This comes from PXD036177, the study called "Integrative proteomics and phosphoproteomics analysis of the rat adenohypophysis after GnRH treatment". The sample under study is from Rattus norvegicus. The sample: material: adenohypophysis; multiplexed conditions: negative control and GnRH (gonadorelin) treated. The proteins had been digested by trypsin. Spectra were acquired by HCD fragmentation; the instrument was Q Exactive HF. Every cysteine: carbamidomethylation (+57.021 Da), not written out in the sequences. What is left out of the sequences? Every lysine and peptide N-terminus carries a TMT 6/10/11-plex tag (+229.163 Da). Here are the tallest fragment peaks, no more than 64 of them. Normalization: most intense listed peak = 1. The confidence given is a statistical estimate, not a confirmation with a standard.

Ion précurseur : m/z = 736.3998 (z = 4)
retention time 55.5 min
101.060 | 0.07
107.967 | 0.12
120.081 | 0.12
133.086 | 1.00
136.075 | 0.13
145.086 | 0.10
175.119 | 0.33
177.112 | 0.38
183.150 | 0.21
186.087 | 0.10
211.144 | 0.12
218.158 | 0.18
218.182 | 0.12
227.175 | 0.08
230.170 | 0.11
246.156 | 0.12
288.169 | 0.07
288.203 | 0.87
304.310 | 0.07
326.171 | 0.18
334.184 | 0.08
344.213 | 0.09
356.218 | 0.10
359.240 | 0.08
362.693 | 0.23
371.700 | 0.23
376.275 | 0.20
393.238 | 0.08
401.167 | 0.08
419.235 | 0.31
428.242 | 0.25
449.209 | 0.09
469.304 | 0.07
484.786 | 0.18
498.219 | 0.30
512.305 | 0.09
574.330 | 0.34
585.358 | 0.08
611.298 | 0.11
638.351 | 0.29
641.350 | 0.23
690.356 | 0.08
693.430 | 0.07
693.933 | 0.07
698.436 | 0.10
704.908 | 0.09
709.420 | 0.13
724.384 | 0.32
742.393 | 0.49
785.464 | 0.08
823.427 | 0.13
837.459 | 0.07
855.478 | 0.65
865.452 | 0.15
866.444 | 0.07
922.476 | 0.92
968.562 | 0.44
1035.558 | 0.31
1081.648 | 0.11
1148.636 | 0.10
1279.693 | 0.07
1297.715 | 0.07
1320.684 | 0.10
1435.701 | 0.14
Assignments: 136.075 [Imm-Y], 175.119 [y1], 183.150 [PL-CO internal], 186.087 [GQ internal], 211.144 [PL internal], 227.175 [LL internal], 230.170 [cleaved tag], 246.156 [y2], 326.171 [PLD internal], 344.213 [b1], 359.240 [y3], 401.167 [LDGD internal], 498.219 [PLDGD internal], 512.305 [b3], 574.330 [y5], 641.350 [b4], 724.384 [b5-H2O], 742.393 [b5], 823.427 [y15^2], 837.459 [b6-H2O], 855.478 [b6], 865.452 [y7], 922.476 [y8], 968.562 [b7], 1035.558 [y9], 1081.648 [b8], 1148.636 [y10], 1297.715 [b10], 1320.684 [y12]
Best candidate: NPAETLLLSEPLDGDLLGQYSQLAR
Probability: 99%
Mods: only the fixed ones | Formula: C127[13C]4H213N32[15N]O43 | Precursor mass error: +3.4 ppm | Matched intensity: 51% | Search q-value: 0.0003 | Protein match: Deaminated glutathione amidase (Nit1, Q7TQ94) | Species: Rattus norvegicus | Neutral mass: 2941.570 Da | Order taken from the database: P2-A3, S9-E10, P11-D13, G14-D15, Q19-Y20, S21-Q22